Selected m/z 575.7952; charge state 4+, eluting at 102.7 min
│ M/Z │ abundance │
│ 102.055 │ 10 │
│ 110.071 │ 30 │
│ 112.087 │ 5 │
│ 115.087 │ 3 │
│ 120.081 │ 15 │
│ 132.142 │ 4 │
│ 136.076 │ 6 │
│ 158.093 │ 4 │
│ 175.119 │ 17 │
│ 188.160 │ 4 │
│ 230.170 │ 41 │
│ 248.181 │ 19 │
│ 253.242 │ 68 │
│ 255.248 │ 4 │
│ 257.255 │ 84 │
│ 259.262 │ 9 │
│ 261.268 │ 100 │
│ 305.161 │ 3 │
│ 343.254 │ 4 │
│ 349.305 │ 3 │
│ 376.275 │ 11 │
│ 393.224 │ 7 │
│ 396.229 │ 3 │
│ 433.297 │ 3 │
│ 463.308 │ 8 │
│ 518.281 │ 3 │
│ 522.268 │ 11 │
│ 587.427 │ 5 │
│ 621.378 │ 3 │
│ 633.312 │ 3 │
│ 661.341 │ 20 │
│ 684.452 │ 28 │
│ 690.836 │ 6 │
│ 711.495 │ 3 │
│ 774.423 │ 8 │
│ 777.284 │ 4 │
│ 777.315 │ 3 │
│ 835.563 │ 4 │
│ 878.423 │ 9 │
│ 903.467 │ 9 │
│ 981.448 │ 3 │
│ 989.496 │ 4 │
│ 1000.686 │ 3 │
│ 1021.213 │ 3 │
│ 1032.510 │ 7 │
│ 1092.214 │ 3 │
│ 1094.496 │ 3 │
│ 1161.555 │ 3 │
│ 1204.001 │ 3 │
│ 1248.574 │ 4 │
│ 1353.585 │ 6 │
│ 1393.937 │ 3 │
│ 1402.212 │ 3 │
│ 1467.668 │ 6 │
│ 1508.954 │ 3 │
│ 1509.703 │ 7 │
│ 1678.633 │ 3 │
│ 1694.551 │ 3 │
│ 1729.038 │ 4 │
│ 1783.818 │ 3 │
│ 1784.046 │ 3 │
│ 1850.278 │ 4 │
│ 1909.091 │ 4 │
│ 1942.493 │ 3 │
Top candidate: [+229.1629]-MK[+229.1629]DSDSEEEIREAFR - firm, 99%
Modified residues: a TMT 6/10/11-plex tag on the N-terminus and a TMT 6/10/11-plex tag on K2
Chemical formula: C91[13C]8H160N24[15N]2O34S
Monoisotopic mass: 2299.1520 Da
Precursor mass error: -0.1 ppm
Explained intensity: 29%
Bond coverage: 7 of 14
Organism: Mytilus galloprovincialis
Peaks accounted for:
102.055	imm E
112.087	imm R-NH3
120.081	imm F
158.093	y1-NH3
175.119	y1
230.170	intact tag
305.161	y2-NH3
393.224	y3
396.229	y6(2+)
518.281	b5(2+)
522.268	y4
633.312	y10(2+)
661.341	y5-NH3
690.836	b8(2+)
774.423	y6-NH3
903.467	y7-NH3
1032.510	y8-NH3
1161.555	y9-NH3
1248.574	y10-NH3
1467.668	y12
1509.703	b9

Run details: Sample from Mytilus galloprovincialis. Sample details: run type: fraction series; material: gills; mixed conditions: control, solvent control (acetone) and TDCPP 10 µg/L at 7 and 28 days; extract: high pH reversed-phase peptide fraction; fraction: fraction 8. Digestion of the proteins employed trypsin. Which instrument? LTQ Orbitrap Elite.